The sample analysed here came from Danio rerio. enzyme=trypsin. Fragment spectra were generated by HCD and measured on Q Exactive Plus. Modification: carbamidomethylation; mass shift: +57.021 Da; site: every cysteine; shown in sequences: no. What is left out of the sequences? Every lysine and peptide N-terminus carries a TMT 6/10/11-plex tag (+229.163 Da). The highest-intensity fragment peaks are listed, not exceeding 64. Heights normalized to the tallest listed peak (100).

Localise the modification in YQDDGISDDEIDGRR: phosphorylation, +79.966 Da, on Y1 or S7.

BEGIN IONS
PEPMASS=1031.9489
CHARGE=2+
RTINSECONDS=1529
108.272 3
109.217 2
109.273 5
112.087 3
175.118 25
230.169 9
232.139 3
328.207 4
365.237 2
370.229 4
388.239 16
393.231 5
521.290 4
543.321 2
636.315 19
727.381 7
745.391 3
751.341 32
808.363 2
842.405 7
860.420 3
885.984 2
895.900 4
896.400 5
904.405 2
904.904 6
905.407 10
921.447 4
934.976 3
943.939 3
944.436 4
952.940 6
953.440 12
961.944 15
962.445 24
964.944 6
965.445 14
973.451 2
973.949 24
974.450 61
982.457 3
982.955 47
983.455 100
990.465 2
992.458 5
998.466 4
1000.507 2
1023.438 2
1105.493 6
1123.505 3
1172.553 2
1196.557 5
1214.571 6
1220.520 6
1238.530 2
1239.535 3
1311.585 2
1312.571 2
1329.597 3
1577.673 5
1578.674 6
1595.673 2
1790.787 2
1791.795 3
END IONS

It sits on S7: YQDDGIS(+79.97)DDEIDGRR. Ion(s) b1 at 393.231, b3 at 636.315 and b4 at 751.341: match for S7, no match for Y1.

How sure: very strong, 99%
What each peak is: 983.455 [p-H3PO4²⁺+i] | 982.955 [p-H3PO4²⁺] | 751.341 [b4] | 175.118 [y1] | 636.315 [b3] | 388.239 [y3] | 230.169 [cleaved tag] | 727.381 [y6-H2O] | 842.405 [y7-H2O] | 1105.493 [b8-H3PO4] | 1220.520 [b9-H3PO4] | 1214.571 [y11-H3PO4] | 1578.674 [b12-H3PO4+i] | 393.231 [b1] | 896.400 [b14-H3PO4²⁺+i] | 1577.673 [b12-H3PO4] | 370.229 [y3-H2O] | 921.447 [b6] | 521.290 [b2] | 895.900 [b14-H3PO4²⁺] | 1791.795 [b14-H3PO4+i] | 745.391 [y6] | 112.087 [immonium R-NH3] | 1329.597 [y12-H3PO4] | 860.420 [y7] | 808.363 [b5] | 365.237 [a1] | 1023.438 [p-NH3²⁺] | 1790.787 [b14-H3PO4] | 990.465 [b7-H3PO4]